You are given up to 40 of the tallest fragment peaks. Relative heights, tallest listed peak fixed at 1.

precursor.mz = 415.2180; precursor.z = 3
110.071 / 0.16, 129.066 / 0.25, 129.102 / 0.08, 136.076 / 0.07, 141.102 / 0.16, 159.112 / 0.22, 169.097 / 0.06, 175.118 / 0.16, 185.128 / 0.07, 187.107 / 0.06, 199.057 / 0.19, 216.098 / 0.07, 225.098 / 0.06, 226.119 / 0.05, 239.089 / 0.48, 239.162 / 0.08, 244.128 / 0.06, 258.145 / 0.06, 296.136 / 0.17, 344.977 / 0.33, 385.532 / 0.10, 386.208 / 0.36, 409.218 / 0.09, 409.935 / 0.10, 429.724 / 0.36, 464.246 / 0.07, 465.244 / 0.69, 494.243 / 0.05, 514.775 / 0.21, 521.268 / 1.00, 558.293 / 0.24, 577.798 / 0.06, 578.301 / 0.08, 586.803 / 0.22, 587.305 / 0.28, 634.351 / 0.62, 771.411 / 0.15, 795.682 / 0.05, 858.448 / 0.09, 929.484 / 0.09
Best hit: AGSVASHLGTTSR
Estimated confidence: 0.99
Chemical formula: C50H86N18O19; Precursor error: +0.4 ppm; Backbone bonds with an ion: 10 of 12; Protein's organism: Homo sapiens
Fragment ions: 175.118 = y1 +R, 464.246 = y4 +TTS, 521.268 = y5 +G, 634.351 = y6 +L, 771.411 = y7 +H, 858.448 = y8 +S, 429.724 = y8²⁺, 929.484 = y9 +A, 465.244 = y9²⁺, 514.775 = y10²⁺ +V, 558.293 = y11²⁺ +S, 586.803 = y12²⁺ +G, 129.066 = b2 +AG, 216.098 = b3 +S, 386.208 = b5 +VA, 577.798 = y12-H2O²⁺, 409.218 = precursor-H2O³⁺, 159.112 = internal SV-CO, 169.097 = internal SV-H2O, 187.107 = internal SV, 225.098 = internal SH, 226.119 = internal GSV-H2O, 244.128 = internal GSV, 258.145 = internal SVA, 296.136 = internal ASH, 110.071 = H immonium, 578.301 = y12-H2O²⁺ iso1, 587.305 = y12²⁺ iso1

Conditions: The sample was sourced from Homo sapiens. The spectra were recorded with HCD fragmentation.